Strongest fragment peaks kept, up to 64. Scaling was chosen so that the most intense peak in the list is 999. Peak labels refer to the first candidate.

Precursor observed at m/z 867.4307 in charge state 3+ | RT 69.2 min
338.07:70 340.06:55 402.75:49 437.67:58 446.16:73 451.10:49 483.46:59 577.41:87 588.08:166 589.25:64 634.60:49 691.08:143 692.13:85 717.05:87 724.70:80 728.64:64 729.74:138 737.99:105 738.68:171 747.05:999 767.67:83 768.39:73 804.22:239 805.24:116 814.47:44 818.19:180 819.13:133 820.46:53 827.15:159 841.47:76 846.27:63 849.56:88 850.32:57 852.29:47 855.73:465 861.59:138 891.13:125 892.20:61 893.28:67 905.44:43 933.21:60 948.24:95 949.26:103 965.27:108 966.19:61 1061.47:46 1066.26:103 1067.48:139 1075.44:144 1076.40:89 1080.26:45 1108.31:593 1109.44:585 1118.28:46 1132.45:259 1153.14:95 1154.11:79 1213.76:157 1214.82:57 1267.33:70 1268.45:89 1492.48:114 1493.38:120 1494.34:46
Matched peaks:
m/z 338.07: y2 +YR
m/z 451.10: y3 +L
m/z 588.08: y4 +H
m/z 717.05: y5 +E
m/z 818.19: y6 +T
m/z 965.27: y7 +F
m/z 1066.26: y8 +T
m/z 1267.33: y10 +NS
m/z 634.60: y10++
m/z 1492.48: y12 +PQ
m/z 747.05: y12++
m/z 827.15: y13++ +C[Carbamidomethyl]
m/z 855.73: y14++ +G
m/z 691.08: b4
m/z 804.22: b5 +L
m/z 891.13: b6 +S
m/z 1108.31: b8 +GC[Carbamidomethyl]
m/z 767.67: b12++
m/z 1075.44: b17++
m/z 1132.45: b18++ +L
m/z 1213.76: b19++ +Y
m/z 846.27: y14-H2O++
m/z 933.21: b15-H2O++
m/z 948.24: b7 or y7-NH3
m/z 861.59: p-H2O+++
m/z 589.25: y4 isotope
m/z 805.24: b5 isotope
m/z 892.20: b6 isotope
m/z 966.19: y7 isotope
m/z 1493.38: y12 isotope
Peptide matches:
- [TMT6plex]-FTVNLSGC[Carbamidomethyl]PQNSTFTEHLYR | 0.99
Mods: a TMT 6/10/11-plex tag on the N-terminus and carbamidomethylation on C8 | Molecular formula: C112[13C]4H175N30[15N]O35S | Theoretical neutral mass: 2599.2692 Da | Precursor error: +0.4 ppm | Intensity explained: 62% | Cleavages seen: 14 of 19 | Protein match: Mini-chromosome maintenance complex-binding protein (Mcmbp, Q8R3C0) | Species: Mus musculus | Order taken from the database: F1-N4, P9-Q10, N11-S12

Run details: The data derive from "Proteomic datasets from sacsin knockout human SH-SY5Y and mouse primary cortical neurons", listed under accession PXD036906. In terms of species, the sample is from Mus musculus. Cleaved with trypsin. Peptide fragmentation: CID. MS2 resolution: low (0.5 m/z tolerance).